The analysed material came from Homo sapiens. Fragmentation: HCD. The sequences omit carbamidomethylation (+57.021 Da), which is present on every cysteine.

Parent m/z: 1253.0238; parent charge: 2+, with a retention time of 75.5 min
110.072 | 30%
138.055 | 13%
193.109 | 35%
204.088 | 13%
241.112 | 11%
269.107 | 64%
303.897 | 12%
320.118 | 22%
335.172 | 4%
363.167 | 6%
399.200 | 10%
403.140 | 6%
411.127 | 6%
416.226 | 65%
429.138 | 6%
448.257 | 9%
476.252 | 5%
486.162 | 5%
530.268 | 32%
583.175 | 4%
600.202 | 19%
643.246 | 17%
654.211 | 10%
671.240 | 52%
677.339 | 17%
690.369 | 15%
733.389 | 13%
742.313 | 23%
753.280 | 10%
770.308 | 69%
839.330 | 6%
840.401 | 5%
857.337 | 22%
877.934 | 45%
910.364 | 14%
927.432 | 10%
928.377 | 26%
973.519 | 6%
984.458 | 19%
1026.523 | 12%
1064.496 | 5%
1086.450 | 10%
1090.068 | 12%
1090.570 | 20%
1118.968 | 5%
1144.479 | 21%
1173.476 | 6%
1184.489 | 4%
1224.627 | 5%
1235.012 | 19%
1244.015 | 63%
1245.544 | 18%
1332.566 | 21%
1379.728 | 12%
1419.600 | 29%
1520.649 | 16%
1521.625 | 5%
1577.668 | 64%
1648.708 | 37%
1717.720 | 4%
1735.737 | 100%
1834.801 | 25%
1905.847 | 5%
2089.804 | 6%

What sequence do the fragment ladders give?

Precursor neutral mass is 2504.033 Da (m/z 1253.0238, charge state 2+).

With water plus a proton (19.018) as the starting point, the y ladder from the C-terminus reads:
y ion 416.226: +397.208 = unidentified residues
y ion 530.268: +114.042 = N
y ion 677.339: +147.071 = F
y ion 840.401: +163.062 = Y
y ion 927.432: +87.031 = S
y ion 984.458: +57.026 = G
y ion 1144.479: +160.021 = C(+57.02)
y ion 1245.544: +101.065 = T
y ion 1332.566: +87.022 = S
y ion 1419.600: +87.034 = S
y ion 1520.649: +101.049 = T
y ion 1577.668: +57.019 = G
y ion 1648.708: +71.040 = A
y ion 1735.737: +87.029 = S
y ion 1834.801: +99.064 = V
y ion 1905.847: +71.046 = A
Step from the final y ion to the whole peptide (MH+): 599.19 = unidentified residues

b ions: N-terminus first, starting mass one proton (1.007):
b2 269.107: +268.100 = a gap (could be H + M, in either order)
b3 429.138: +160.031 = C(+57.02)
b4 486.162: +57.024 = G
b5 600.202: +114.040 = N
b6 671.240: +71.038 = A
b7 770.308: +99.068 = V
b8 857.337: +87.029 = S
b9 928.377: +71.040 = A
b11 1086.450: +158.073 = a gap (could be A + S, or G + T, in either order)
b12 1173.476: +87.026 = S
b ion 2089.804: +916.328 = unidentified residues
Last b -> MH+ - H2O (whole peptide): 397.23 = unidentified residues

These singly charged ions give only part of the sequence: [268.100 Da]CGNAVSAGTSSTCGSYFN[397.208 Da].

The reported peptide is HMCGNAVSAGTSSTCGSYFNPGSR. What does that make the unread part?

HM accounts for the 268.100 gap (calc. 268.099).
PGSR accounts for the 397.208 gap (calc. 397.207).
Calculated mass 2504.027 Da; observed 2504.033 Da.

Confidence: 0.99
Fragment ions:
m/z 110.072: Imm-H
m/z 241.112: a2
m/z 269.107: b2
m/z 399.200: y4-NH3
m/z 403.140: internal-CGNA
m/z 411.127: b3-H2O
m/z 416.226: y4
m/z 429.138: b3
m/z 486.162: b4
m/z 530.268: y5
m/z 583.175: b5-NH3
m/z 600.202: b5
m/z 643.246: a6
m/z 654.211: b6-NH3
m/z 671.240: b6
m/z 677.339: y6
m/z 742.313: a7
m/z 753.280: b7-NH3
m/z 770.308: b7
m/z 839.330: b8-H2O
m/z 840.401: y7
m/z 857.337: b8
m/z 910.364: b9-H2O
m/z 927.432: y8
m/z 928.377: b9
m/z 984.458: y9
m/z 1086.450: b11
m/z 1118.968: y22++
m/z 1144.479: y10
m/z 1173.476: b12
m/z 1184.489: y23++
m/z 1244.015: prec-H2O++
m/z 1245.544: y11
m/z 1332.566: y12
m/z 1419.600: y13
m/z 1520.649: y14
m/z 1577.668: y15
m/z 1648.708: y16
m/z 1717.720: y17-H2O
m/z 1735.737: y17
m/z 1834.801: y18
m/z 1905.847: y19
m/z 2089.804: b20